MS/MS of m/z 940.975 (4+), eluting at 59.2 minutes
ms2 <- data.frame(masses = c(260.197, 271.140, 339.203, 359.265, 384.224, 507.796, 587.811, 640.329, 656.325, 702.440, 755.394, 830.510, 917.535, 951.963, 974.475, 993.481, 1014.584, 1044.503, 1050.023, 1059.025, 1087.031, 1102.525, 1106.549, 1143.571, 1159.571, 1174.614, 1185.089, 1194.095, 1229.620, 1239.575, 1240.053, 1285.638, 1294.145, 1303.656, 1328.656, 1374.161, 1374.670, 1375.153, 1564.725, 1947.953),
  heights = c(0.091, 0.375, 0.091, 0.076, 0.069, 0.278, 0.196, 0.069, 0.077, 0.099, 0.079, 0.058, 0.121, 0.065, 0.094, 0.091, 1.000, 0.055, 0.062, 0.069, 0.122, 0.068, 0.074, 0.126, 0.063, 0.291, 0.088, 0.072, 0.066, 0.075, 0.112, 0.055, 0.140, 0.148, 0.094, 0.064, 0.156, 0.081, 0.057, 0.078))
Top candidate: GNVINMSLGFSHPVDHELPAGITAEC(cam)PSQTEIVLK
Estimated confidence: fairly confident
Chemical formula: C164H262N44O53S2
Bond coverage: 13 of 34
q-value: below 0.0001
Measured neutral mass: 3759.871 Da
Identified fragments:
260.197 → y2
271.140 → b3
339.203 → int. LPAG
359.265 → y3
384.224 → b4
507.796 → y9^2
587.811 → y10^2
656.325 → int. PSQTEI
702.440 → y6
917.535 → y8
974.475 → b18^2
1014.584 → y9
1087.031 → b21^2
1143.571 → b22^2
1174.614 → y10
1185.089 → b23-H2O^2
1194.095 → b23^2
1229.620 → b24^2
1285.638 → y11-H2O
1294.145 → b25^2
1303.656 → y11
1374.161 → b26^2
1374.670 → b26^2 M+1
1375.153 → b26^2 M+2
1947.953 → b18

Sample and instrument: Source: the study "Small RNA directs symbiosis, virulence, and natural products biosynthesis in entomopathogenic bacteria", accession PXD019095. Material from Photorhabdus laumondii was analysed. Digestion was done with trypsin. Instrument for these spectra: Q Exactive.